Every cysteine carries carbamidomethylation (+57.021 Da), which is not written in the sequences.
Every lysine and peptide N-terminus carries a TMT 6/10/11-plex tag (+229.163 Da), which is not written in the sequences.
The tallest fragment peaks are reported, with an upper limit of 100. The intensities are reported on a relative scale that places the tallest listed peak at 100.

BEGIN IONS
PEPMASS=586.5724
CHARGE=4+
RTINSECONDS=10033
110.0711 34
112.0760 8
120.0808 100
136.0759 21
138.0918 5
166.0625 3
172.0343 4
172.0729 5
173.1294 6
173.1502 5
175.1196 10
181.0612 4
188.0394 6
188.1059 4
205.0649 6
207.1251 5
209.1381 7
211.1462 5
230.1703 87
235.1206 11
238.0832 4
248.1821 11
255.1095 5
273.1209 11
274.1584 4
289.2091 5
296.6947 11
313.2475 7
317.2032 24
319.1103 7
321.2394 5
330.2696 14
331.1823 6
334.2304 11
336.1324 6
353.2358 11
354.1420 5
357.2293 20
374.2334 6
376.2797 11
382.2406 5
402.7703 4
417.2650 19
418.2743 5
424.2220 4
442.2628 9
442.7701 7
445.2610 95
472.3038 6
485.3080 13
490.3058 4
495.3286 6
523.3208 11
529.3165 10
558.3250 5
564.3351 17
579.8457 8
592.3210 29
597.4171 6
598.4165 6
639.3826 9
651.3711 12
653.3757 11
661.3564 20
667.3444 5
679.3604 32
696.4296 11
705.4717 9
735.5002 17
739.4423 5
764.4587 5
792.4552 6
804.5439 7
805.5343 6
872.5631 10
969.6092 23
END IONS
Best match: SQFSLTNGM[Oxidation]YPHKLVF (confidence 99%)
Modified residues: oxidation on M9
Chemical formula: C103[13C]8H169N23[15N]2O28S
Calculated monoisotopic mass: 2342.2499 Da
Precursor mass error: +4.5 ppm
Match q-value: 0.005
Source protein: Large ribosomal subunit protein eL6 (Rpl6, P47911)
Position in protein: 281-296
Neutral mass: 2342.260 Da
Order not fixed by the main ion series: T6-Y10, K13-F16
Identified fragments: 120.0808 = F immonium; 445.2610 = b2; 230.1703 = whole tag; 110.0711 = H immonium; 679.3604 = b4; 592.3210 = b3; 317.2032 = b1; 969.6092 = y6; 136.0759 = Y immonium; 661.3564 = b4-18; 417.2650 = a2; 735.5002 = y4; 564.3351 = a3; 485.3080 = y6^2+; 651.3711 = a4; 273.1209 = int. TNG; 235.1206 = int. PH; 872.5631 = y5; 792.4552 = b5; 205.0649 = int. GM[Oxidation]; 558.3250 = y7-17^2+; 255.1095 = int. TNG-18; 172.0729 = int. NG; 289.2091 = a1; 207.1251 = int. PH-28

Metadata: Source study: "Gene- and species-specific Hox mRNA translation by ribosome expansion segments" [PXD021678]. Source organism: Mus musculus. The study asks how a stem-loop in the 5' UTR of mouse Hoxa9 mRNA recruits ribosomes through rRNA expansion segment ES9S. RNA-protein complexes were pulled down with 4xS1m-aptamer fusion RNAs (Hoxa9 elements P3 and P4 in C3H/10T1/2 cell lysate; Hoxa9 IRES180 and an unrelated viral IRES in E11.5 embryo lysate) against an aptamer-only control, and quantified by TMT 6plex. Sample conditions: strain: C3H/10T1/2; material: cell lysate; extract: 4xS1m aptamer RNA pulldown, RNase A eluate. Peptides were produced with trypsin as the protease. The instrument was LTQ Orbitrap Elite, and the fragmentation method was HCD.